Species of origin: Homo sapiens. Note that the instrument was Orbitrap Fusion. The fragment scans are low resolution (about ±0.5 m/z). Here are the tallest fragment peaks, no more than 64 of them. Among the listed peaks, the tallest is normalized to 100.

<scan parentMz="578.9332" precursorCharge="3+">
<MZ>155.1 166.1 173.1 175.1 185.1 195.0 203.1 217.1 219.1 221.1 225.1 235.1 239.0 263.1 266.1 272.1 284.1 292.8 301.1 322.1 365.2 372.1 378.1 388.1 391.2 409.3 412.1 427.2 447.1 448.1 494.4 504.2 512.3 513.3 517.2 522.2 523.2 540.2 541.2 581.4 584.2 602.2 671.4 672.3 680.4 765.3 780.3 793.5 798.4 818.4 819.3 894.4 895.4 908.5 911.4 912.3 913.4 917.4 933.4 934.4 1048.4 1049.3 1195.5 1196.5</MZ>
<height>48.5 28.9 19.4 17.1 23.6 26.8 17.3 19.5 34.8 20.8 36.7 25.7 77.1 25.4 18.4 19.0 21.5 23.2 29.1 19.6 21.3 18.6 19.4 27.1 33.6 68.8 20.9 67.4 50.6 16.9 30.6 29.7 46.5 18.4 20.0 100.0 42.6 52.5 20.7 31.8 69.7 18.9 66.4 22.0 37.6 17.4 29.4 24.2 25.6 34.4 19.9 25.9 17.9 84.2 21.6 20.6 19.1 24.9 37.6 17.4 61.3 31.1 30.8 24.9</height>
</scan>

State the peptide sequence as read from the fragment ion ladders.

The precursor ion (m/z 578.9332, charge 3+) has a neutral mass of 1733.778 Da.

y ladder from the C-terminus, baseline water + proton = 19.018:
y ion 155.1: +136.1 = a stretch that the mass alone does not identify
y ion 284.1: +129.0 = E
y ion 447.1: +163.0 = Y
y ion 584.2: +137.1 = H
y ion 671.4: +87.2 = S
y ion 818.4: +147.0 = F
y ion 933.4: +115.0 = D
y ion 1048.4: +115.0 = D
y ion 1195.5: +147.1 = F
Remaining mass between the last y ion and MH+: 539.3 = a stretch that the mass alone does not identify

b-ion ladder, read starting at the N-terminus, from a single proton (1.007):
b2 239.0: +238.0 = possibly H + T (order not shown)
b4 427.2: +188.2 = possibly G + M, or S + T (order not shown)
b5 540.2: +113.0 = L/I
b ion 917.4: +377.2 = a stretch that the mass alone does not identify

Combined: [238.0 Da][188.2 Da]LFDDFSHYE[136.1 Da]. These steps give only the mass of each gap. Any L could be I.

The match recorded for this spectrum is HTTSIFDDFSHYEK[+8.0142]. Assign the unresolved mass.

Gap 238.0 -> HT (238.107)
Gap 188.2 -> TS (188.080)
Gap 136.1 -> K[+8.0142] (136.109)
Whole peptide: calculated 1733.778 Da, measured 1733.778.

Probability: 99%
Assigned peaks: 155.1 (y1), 284.1 (y2), 447.1 (y3), 584.2 (y4), 292.8 (y4++), 671.4 (y5), 818.4 (y6), 933.4 (y7), 1048.4 (y8), 1195.5 (y9), 239.0 (b2), 427.2 (b4), 540.2 (b5), 917.4 (b8), 266.1 (y2-H2O), 221.1 (b2-H2O), 322.1 (b3-H2O), 522.2 (b5-H2O), 448.1 (y3 isotope), 523.2 (b5-H2O isotope), 541.2 (b5 isotope), 672.3 (y5 isotope), 819.3 (y6 isotope), 934.4 (y7 isotope), 1049.3 (y8 isotope), 1196.5 (y9 isotope)